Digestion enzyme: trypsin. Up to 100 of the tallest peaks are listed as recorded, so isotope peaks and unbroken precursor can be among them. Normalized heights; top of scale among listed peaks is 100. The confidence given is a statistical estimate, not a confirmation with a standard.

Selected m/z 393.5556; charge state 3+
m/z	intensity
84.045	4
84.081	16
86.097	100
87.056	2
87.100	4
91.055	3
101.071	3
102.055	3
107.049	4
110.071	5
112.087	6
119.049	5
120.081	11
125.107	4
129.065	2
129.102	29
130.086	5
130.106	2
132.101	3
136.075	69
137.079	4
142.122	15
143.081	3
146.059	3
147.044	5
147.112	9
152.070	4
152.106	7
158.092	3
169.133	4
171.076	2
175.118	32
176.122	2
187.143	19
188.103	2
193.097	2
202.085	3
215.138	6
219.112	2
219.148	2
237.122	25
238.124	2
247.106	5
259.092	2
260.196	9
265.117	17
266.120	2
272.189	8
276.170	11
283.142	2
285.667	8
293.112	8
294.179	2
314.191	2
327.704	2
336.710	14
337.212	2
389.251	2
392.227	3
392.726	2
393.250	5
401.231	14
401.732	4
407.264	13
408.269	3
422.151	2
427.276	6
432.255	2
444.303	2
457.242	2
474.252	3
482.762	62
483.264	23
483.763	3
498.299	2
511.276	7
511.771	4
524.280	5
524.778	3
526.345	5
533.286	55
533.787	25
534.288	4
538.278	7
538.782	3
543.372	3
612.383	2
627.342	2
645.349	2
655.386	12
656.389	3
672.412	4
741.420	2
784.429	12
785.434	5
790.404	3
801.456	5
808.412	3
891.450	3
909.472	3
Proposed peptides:
- LTYEEVLRR | very strong
Modifications: none | Chemical formula: C52H87N15O16 | Monoisotopic mass: 1177.6455 Da | Observed mass: 1177.645 Da
Peaks accounted for: 175.118 -> y1, 444.303 -> y3, 543.372 -> y4, 272.189 -> y4++, 672.412 -> y5, 336.710 -> y5++, 801.456 -> y6, 401.231 -> y6++, 482.762 -> y7++, 533.286 -> y8++, 215.138 -> b2, 158.092 -> y1-NH3, 314.191 -> y2-NH3, 427.276 -> y3-NH3, 526.345 -> y4-NH3, 655.386 -> y5-NH3, 327.704 -> y5-H2O++, 784.429 -> y6-NH3, 474.252 -> y7-NH3++, 524.280 -> y8-H2O++, 187.143 -> a2, 237.122 -> int. TY-CO, 247.106 -> int. TY-H2O, 259.092 -> int. EE, 265.117 -> int. TY, 293.112 -> int. YE, 422.151 -> int. YEE, 498.299 -> int. EVLR, 84.045 -> imm(E-H2O), 86.097 -> imm(L/I), 102.055 -> imm(E), 112.087 -> imm(R-NH3), 136.075 -> imm(Y), 87.100 -> imm(L/I) isotope, 137.079 -> imm(Y) isotope, 176.122 -> y1 isotope, 238.124 -> int. TY-CO isotope, 266.120 -> int. TY isotope, 337.212 -> y5++ isotope, 401.732 -> y6++ isotope, 483.264 -> y7++ isotope, 483.763 -> y7++ 2nd isotope, 524.778 -> y8-H2O++ isotope, 533.787 -> y8++ isotope, 534.288 -> y8++ 2nd isotope, 656.389 -> y5-NH3 isotope, 785.434 -> y6-NH3 isotope